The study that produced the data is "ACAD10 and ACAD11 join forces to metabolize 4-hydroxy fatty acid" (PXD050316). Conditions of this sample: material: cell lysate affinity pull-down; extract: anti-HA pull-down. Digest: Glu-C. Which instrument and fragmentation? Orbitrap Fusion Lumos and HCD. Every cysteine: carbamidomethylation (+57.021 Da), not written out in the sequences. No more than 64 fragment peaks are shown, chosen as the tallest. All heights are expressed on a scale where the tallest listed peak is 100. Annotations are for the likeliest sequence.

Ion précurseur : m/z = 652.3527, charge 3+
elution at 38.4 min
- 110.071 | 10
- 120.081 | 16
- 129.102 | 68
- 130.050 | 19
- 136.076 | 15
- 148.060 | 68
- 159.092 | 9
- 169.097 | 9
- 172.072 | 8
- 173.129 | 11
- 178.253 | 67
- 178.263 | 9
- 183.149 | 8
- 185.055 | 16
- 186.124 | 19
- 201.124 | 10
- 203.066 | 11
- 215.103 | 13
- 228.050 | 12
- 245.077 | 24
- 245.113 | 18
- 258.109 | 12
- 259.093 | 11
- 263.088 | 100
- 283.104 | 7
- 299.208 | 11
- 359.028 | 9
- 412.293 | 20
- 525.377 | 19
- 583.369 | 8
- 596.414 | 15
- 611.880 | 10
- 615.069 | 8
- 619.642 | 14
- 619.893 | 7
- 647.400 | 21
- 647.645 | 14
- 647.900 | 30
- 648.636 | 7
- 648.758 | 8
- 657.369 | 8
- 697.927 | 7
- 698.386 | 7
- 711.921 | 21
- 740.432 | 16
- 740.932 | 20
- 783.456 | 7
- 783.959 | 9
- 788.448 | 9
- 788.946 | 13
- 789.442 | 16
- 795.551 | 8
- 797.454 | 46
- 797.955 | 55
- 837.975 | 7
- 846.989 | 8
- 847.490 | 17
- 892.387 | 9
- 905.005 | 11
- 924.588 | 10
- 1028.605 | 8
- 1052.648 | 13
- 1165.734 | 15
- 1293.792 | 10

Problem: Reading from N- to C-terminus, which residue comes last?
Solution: That is glutamate (E).

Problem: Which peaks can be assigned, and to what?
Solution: y1 +E = 148.060 | y2 +D = 263.088 | b3 +IGK = 299.208 | b4 +L = 412.293 | b5 +L = 525.377 | b6 +A = 596.414 | b8 +KA = 795.551 | b9 +E = 924.588 | b10 +Q = 1052.648 | b11 +L = 1165.734 | b11++ = 583.369 | b12++ +G = 611.880 | b13 +A = 1293.792 | b13++ = 647.400 | b14++ +E = 711.921 | b15++ +G = 740.432 | b16++ +N = 797.454 | b17++ +V = 846.989 | y1-H2O = 130.050 | y2-H2O = 245.077 | b16-H2O++ = 788.448 | b16-NH3++ = 788.946 | b17-H2O++ = 837.975 | internal GN = 172.072 | internal GK = 186.124 | internal VD = 215.103 | internal EQ = 258.109 | b13++ 13C = 647.900 | b15++ 13C = 740.932 | b16-NH3++ 13C = 789.442 | b16++ 13C = 797.955

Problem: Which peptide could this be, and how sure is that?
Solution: IGKLLAKAEQLGAEGNVDE [99%]

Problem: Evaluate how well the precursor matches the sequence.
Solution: The expected m/z is 652.3530, making the error -0.4 ppm.

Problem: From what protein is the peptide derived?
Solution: Putative RNA-binding protein Luc7-like 1 (LUC7L, Q9NQ29), residues 133 to 151.